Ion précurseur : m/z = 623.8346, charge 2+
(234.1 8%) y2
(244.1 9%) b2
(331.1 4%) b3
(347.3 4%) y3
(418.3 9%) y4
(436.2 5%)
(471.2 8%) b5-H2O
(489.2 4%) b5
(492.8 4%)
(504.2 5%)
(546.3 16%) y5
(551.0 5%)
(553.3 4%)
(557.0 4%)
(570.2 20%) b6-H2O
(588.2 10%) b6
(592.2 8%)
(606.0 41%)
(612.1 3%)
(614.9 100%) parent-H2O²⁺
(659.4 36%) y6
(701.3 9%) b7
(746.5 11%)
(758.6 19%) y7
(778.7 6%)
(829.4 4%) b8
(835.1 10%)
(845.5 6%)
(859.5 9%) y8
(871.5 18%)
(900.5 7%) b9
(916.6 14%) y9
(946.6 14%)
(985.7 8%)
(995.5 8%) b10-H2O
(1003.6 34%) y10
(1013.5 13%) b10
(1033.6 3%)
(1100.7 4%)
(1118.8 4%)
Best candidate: (cam)-ADSGTVIQAISK
Estimated probability: 80%
Runners-up: AD(cam)SGTVIQAISK [5%]

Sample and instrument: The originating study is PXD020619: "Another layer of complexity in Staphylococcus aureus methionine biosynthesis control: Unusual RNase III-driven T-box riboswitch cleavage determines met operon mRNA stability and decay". The sample analysed here came from Staphylococcus aureus subsp. aureus str. Newman. Sample details: strain: Newman; material: cells; medium: chemically defined medium without methionine; treatment: methionine addition after methionine deprivation; dose: 10 mM methionine; time: 60 min after methionine addition; method: Orbitrap Elite, label-free. The digesting enzyme was trypsin. Fragmentation type: CID. Fragment tolerance: 0.5 m/z.